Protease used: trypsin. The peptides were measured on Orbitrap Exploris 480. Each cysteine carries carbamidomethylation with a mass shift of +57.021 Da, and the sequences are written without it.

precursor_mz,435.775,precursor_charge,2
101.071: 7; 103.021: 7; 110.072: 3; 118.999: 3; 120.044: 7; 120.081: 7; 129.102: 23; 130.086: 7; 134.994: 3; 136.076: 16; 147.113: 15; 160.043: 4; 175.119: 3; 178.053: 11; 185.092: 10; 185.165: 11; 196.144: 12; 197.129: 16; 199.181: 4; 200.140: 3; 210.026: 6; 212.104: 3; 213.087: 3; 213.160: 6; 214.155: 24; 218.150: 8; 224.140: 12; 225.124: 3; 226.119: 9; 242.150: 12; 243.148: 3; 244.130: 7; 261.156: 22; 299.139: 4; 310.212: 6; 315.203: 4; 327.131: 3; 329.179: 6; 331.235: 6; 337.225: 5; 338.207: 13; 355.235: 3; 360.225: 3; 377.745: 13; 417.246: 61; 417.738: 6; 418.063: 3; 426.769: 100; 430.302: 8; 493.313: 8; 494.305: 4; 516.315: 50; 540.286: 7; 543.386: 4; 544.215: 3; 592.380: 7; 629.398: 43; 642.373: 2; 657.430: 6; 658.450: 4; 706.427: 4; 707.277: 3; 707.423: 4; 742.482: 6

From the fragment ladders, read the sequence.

The 2+ precursor at m/z 435.775 corresponds to a neutral mass of 869.535 Da.

y series | from C-terminus | start H2O + H+ (19.018):
y1 147.113: +128.095 = K
y2 261.156: +114.043 = N
y3 360.225: +99.069 = V
y4 417.246: +57.021 = G
y5 516.315: +99.069 = V
y6 629.398: +113.083 = L/I
y7 742.482: +113.084 = L/I
Remainder from the last y ion to MH+: 128.06 = Q

Beginning at a proton (1.007), read the b ions from the N-terminus:
b2 242.150: +241.143 = tentatively L/I + Q, order unknown
b3 355.235: +113.085 = L/I

The spectrum matches QLIVGVNK, whose calculated mass is 869.533 Da. The masses do not tell L from I, so that choice is not read from the ladders.

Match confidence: 99%
Labelled peaks:
- 101.071: a(1)
- 129.102: y(1)-18
- 130.086: y(1)-17
- 147.113: y(1)
- 185.165: int IV-28
- 213.160: int IV
- 214.155: a(2)
- 224.140: b(2)-18
- 225.124: b(2)-17
- 242.150: b(2)
- 243.148: y(2)-18
- 244.130: y(2)-17
- 261.156: y(2)
- 315.203: y(6)(2+)
- 337.225: b(3)-18
- 338.207: b(3)-17
- 355.235: b(3)
- 360.225: y(3)
- 417.246: y(4)
- 426.769: parent-18(2+)
- 493.313: b(5)-18
- 516.315: y(5)
- 592.380: b(6)-18
- 629.398: y(6)
- 706.427: b(7)-18
- 742.482: y(7)
Further peaks fit a co-eluting peptide: DPNIVIAK (2+, m/z 435.26): b(2) 213.087, y(2) 218.150, b(3) 327.131, y(3) 331.235, y(4) 430.302, y(5) 543.386, y(6) 657.430